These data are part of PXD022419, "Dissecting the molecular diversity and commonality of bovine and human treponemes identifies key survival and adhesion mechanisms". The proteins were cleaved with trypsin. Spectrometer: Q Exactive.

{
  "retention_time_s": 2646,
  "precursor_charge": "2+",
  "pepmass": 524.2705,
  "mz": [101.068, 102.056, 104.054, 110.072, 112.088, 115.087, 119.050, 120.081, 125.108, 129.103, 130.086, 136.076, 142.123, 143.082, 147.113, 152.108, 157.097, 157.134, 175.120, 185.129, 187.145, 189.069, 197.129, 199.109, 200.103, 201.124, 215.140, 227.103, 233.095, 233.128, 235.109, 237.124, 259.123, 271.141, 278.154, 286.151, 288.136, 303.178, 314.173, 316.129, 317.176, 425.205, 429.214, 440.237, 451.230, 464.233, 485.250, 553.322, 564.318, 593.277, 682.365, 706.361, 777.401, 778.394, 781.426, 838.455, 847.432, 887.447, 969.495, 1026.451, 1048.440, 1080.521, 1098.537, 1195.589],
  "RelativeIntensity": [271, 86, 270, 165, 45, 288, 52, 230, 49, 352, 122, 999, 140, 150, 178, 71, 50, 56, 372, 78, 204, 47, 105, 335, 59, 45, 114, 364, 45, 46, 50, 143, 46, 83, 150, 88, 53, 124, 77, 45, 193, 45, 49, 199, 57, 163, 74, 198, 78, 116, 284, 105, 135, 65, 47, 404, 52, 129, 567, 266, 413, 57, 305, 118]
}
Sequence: AAQAIEWMK (prob. 99%)
Chemical formula: C47H74N12O13S | Calculated mass: 1046.5219 Da | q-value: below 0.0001 | From protein: Uncharacterized protein (FUT82_12870, A0A0B7GZW9) | Stretches of unproven order: none
Fragment assignments: 102.056 E immonium, 104.054 M immonium, 115.087 a2, 129.103 y1-H2O, 130.086 y1-NH3, 143.082 b2, 147.113 y1, 271.141 b3, 278.154 y2, 288.136 y4-H2O^2, 464.233 y3, 593.277 y4, 706.361 y5, 777.401 y6, 887.447 y7-H2O
Another precursor seems to contribute: LTYPEMGVELHQR (3+, m/z 524.94): 175.120 y1, 215.140 b2, 303.178 y2, 440.237 y3, 553.322 y4, 682.365 y5, 838.455 y7, 969.495 y8, 1098.537 y9, 1195.589 y10